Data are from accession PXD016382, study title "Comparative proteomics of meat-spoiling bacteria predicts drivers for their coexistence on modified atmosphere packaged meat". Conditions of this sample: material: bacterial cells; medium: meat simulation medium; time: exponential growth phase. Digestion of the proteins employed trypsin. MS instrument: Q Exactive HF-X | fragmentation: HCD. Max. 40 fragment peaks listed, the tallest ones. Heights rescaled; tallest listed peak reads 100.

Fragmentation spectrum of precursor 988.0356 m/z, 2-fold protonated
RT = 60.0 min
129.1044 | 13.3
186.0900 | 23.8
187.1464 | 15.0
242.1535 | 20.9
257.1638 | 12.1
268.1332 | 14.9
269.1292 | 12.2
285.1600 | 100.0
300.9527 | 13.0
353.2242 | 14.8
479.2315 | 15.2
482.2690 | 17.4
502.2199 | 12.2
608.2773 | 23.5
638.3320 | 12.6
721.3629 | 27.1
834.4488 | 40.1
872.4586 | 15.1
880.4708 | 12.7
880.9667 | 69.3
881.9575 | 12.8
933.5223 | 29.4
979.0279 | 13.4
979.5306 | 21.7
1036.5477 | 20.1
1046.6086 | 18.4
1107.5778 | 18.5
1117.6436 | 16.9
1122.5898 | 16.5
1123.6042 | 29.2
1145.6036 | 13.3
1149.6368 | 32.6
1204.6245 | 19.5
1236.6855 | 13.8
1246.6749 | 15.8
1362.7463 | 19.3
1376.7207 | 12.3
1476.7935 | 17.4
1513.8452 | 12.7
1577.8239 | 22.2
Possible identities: {"QGVITTEEALVLLENM[+15.9949]AK": 0.99}
Calculated monoisotopic mass: 1974.0343 Da; Precursor mass error: +11.3 ppm; Intensity explained: 56%; Backbone bonds with an ion: 12 of 17; Measured neutral mass: 1974.057 Da; Stretches of unproven order: Q1-G2, T6-E7, N15-K18
Explained peaks:
ion	m/z
y(1)-H2O	129.1044
b(2)	186.0900
a(3)	257.1638
b(3)-NH3	268.1332
b(3)	285.1600
y(4)	479.2315
b(5)-NH3	482.2690
y(5)	608.2773
y(6)	721.3629
y(7)	834.4488
y(8)	933.5223
p-H2O^2+	979.0279
p-NH3^2+	979.5306
y(9)	1046.6086
y(10)	1117.6436
b(11)-H2O	1123.6042
b(12)-H2O	1236.6855
y(11)	1246.6749
y(13)	1476.7935
y(14)	1577.8239